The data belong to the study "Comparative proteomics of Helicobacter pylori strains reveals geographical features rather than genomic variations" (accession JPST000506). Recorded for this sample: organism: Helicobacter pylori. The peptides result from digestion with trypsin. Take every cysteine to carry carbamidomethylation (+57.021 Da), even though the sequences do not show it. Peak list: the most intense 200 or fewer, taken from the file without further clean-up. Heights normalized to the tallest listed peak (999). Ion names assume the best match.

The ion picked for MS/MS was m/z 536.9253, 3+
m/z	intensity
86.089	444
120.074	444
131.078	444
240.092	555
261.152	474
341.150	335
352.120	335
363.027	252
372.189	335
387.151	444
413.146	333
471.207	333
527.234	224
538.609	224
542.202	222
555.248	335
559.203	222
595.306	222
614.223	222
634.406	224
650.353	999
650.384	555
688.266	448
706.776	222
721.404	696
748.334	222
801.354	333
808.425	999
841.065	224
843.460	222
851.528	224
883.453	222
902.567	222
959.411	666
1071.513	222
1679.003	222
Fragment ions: y5 (650.353) | y7 (808.425) | y6 (721.404) | b8 (959.411) | b2-18 (240.092) | y2 (261.152) | b5 (688.266) | y2^2 (131.078) | b3 (387.151) | y3-18 (372.189) | b6 (801.354)
Plausible peptides:
* EQEWDLSALFENK (almost certain, 99%)
Mods: none
Elemental formula: C72H105N17O25
Theoretical neutral mass: 1607.7468 Da
Error: +4.5 ppm
Share of listed intensity explained: 48%
Bonds covered: 6 of 12